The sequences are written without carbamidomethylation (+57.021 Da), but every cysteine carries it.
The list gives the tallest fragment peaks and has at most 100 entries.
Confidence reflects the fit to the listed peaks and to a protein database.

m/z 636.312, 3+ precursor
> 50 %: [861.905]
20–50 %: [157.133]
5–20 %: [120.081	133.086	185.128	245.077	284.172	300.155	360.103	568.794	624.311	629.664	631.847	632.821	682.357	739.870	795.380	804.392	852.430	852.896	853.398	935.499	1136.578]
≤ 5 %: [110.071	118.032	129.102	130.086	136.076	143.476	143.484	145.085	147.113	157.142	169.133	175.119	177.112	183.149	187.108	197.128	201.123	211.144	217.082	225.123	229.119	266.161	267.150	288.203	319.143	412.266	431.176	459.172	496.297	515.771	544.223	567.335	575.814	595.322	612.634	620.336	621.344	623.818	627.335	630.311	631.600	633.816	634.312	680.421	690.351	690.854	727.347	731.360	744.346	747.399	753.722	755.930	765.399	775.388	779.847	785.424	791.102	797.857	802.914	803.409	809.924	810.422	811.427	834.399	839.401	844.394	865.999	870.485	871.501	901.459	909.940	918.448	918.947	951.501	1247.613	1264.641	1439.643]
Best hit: ALDEDVQGQVSESHKHK - almost certain
Backbone bonds with an ion: 13 of 16; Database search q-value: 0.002; Organism: Caenorhabditis elegans; Precursor neutral mass: 1905.914 Da; Termini: one end was not made by the enzyme; Stretches of unproven order: G8-Q9, E12-H14
Assigned peaks: y(15)^2 = 861.905, a(2) = 157.133, b(2) = 185.128, y(13)^2 = 739.870, y(14)^2 = 804.392, y(15)-NH3^2 = 853.398, y(12)^2 = 682.357, y(15)-H2O^2 = 852.896, y(10) = 1136.578, y(11)-NH3^2 = 624.311, y(7) = 852.430, y(11)^2 = 632.821, internal DED = 360.103, y(10)^2 = 568.794, b(3) = 300.155, y(2) = 284.172, internal DE = 245.077, y(14)-H2O^2 = 795.380, internal VS = 187.108, internal LD = 229.119, y(16)^2+i = 918.947, Imm-H = 110.071, y(8) = 951.501, y(11)-H2O^2 = 623.818, y(16)^3 = 612.634, y(13)-NH3^2 = 731.360, y(16)^2 = 918.448, y(1)-H2O = 129.102, y(1) = 147.113, y(2)-H2O = 266.161, b(5) = 544.223, y(6) = 765.399, internal LD-CO = 201.123, y(11)-NH3 = 1247.613, internal SE = 217.082, y(11) = 1264.641, y(1)-NH3 = 130.086, precursor-H2O^3 = 630.311, y(16)-NH3^2 = 909.940, y(3) = 412.266, internal DEDV = 459.172

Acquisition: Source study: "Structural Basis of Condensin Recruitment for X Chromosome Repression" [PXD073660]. Species: Caenorhabditis elegans. Enzyme: trypsin. Note that the instrument was Orbitrap Ascend.